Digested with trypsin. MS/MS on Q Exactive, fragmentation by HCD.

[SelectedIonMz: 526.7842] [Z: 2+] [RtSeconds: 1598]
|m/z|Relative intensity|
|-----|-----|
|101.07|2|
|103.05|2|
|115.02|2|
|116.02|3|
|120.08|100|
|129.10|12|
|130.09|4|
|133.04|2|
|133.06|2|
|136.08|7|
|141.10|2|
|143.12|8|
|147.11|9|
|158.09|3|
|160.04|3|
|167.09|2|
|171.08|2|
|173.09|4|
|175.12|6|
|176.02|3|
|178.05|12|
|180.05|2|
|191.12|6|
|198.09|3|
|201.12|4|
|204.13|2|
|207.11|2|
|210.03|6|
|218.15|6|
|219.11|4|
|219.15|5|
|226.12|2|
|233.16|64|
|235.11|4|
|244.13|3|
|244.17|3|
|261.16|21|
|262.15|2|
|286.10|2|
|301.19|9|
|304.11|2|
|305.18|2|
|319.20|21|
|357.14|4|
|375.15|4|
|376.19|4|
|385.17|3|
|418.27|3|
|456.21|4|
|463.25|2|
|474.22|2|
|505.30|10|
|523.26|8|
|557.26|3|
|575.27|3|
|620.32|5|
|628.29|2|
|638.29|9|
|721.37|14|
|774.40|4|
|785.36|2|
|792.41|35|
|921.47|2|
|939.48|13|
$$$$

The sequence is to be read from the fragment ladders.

Neutral precursor mass: 1051.554 Da, from m/z 526.7842 at charge 2+.

y fragments, read from the C-terminus, starting with one water and one proton (19.018):
y1 147.11: +128.09 = K
y2 218.15: +71.04 = A
y3 319.20: +101.05 = T
y4 418.27: +99.07 = V
y5 505.30: +87.03 = S
y6 620.32: +115.02 = D
y7 721.37: +101.05 = T
y8 792.41: +71.04 = A
y9 939.48: +147.07 = F
Final y -> MH+: 113.08 = L/I

The peptide in the match is IFATDSVTAK, at 1051.555 Da by calculation. The ladders do not distinguish L from I.

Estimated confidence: 0.99
Peak identities:
120.08: Imm-F
129.10: y(1)-H2O
130.09: y(1)-NH3
147.11: y(1)
173.09: int. AT
191.12: int. FA-CO
201.12: y(2)-NH3
218.15: y(2)
219.11: int. FA
233.16: a(2)
261.16: b(2)
286.10: int. TDS-H2O
301.19: y(3)-H2O
304.11: int. TDS
319.20: y(3)
375.15: int. ATDS
418.27: y(4)
505.30: y(5)
620.32: y(6)
721.37: y(7)
774.40: y(8)-H2O
792.41: y(8)
921.47: y(9)-H2O
939.48: y(9)